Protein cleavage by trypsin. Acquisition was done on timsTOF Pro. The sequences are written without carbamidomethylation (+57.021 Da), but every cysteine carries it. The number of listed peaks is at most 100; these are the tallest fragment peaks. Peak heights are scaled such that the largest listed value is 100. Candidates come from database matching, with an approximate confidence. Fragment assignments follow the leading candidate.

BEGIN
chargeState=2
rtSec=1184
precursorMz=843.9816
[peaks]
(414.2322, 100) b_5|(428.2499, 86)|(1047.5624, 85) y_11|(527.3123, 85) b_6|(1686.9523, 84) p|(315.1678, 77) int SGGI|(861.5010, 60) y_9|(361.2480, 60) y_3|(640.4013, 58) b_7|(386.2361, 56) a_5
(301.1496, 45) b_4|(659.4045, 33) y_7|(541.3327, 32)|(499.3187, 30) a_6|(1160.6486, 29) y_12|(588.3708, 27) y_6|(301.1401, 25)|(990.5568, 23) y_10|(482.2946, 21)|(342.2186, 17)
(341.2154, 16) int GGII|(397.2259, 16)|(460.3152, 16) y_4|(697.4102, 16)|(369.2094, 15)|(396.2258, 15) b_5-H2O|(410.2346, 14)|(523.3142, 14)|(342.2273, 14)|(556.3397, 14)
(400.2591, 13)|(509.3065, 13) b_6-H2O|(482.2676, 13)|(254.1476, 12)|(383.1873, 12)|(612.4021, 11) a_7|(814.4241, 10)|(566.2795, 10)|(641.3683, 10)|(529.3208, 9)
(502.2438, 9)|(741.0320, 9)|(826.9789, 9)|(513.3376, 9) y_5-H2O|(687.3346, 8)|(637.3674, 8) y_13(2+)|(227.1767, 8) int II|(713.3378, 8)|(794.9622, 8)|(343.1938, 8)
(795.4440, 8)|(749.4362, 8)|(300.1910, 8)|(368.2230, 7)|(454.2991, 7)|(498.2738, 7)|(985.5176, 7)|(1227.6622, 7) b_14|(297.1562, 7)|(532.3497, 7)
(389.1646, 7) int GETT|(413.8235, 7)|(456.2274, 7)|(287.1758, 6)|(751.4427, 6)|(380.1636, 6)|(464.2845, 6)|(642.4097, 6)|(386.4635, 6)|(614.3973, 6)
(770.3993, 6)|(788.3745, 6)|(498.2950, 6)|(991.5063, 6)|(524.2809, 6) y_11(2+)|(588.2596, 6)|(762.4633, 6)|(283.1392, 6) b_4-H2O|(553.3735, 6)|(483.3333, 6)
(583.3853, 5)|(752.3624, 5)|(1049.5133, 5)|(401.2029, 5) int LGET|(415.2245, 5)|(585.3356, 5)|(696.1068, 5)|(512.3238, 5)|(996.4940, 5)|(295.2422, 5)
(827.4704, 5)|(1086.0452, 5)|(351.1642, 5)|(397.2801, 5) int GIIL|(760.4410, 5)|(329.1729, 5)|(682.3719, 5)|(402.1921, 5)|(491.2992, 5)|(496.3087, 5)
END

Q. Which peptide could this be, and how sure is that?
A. VSGGIILGETTAGAVTLK
Confidence: 99%

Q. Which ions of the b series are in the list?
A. b4, b5, b6, b7 and b14.

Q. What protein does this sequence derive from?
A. Outer membrane autotransporter barrel domain protein (Amuc_0687, B2UPY9), residues 270 to 287.

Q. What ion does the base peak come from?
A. mz=414.2322; ion=b_5; description=the first 5 residues (VSGGI), charge 1+

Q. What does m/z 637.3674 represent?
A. The peak at m/z 637.3674 is y_13(2+): the last 13 residues (ILGETTAGAVTLK), charge 2+.